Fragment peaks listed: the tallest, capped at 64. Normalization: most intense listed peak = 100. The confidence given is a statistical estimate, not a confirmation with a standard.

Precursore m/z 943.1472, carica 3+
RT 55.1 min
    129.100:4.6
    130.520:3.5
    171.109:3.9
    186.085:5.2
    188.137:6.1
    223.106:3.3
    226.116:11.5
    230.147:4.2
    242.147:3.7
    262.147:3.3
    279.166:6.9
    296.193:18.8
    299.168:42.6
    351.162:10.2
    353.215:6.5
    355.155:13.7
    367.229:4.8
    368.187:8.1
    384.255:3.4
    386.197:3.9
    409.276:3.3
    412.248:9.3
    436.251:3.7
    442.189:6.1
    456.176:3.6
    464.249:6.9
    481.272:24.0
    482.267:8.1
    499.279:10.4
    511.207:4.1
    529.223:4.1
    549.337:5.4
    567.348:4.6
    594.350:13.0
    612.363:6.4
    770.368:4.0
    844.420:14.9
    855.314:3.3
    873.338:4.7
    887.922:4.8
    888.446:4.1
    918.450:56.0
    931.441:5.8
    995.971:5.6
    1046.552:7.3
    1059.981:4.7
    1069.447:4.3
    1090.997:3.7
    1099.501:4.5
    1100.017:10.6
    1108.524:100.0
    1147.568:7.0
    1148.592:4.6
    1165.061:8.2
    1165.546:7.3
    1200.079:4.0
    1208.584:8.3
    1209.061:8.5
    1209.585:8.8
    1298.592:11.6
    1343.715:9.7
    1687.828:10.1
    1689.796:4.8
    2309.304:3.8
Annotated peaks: 171.109 (b2), 186.085 (int. GQ), 226.116 (int. PQ), 230.147 (int. TK), 242.147 (int. QL), 262.147 (y2), 299.168 (b3), 355.155 (int. PQE), 384.255 (a4), 386.197 (int. GQLS), 412.248 (b4), 442.189 (int. PQES), 481.272 (b5-H2O), 482.267 (b5-NH3), 499.279 (b5), 529.223 (int. PQESS), 594.350 (b6-H2O), 612.363 (b6), 844.420 (y17++), 887.922 (y18++), 918.450 (y10), 931.441 (y19++), 995.971 (y20++), 1046.552 (y11), 1059.981 (y21++), 1099.501 (y22-H2O++), 1100.017 (y22-NH3++), 1108.524 (y22++), 1165.061 (y23++), 1200.079 (y24-NH3++), 1208.584 (y24++), 1343.715 (y14), 1687.828 (y17)
Likeliest peptide: LGQLSIPQESSPC[Carbamidomethyl]SPVTKPGSSGASLSR (high, 90%)
Mods: carbamidomethylation on C13; Precursor error: +0.6 ppm; Intensity explained: 70%; Order taken from the database: L1-G2, P12-S14, P15-T17, P19-L26, S27-R28

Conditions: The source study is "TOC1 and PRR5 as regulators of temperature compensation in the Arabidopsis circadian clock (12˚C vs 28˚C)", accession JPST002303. Sample origin: Arabidopsis thaliana. Proteins were proteolysed with trypsin. Spectra were recorded on Orbitrap Exploris 480 using HCD fragmentation.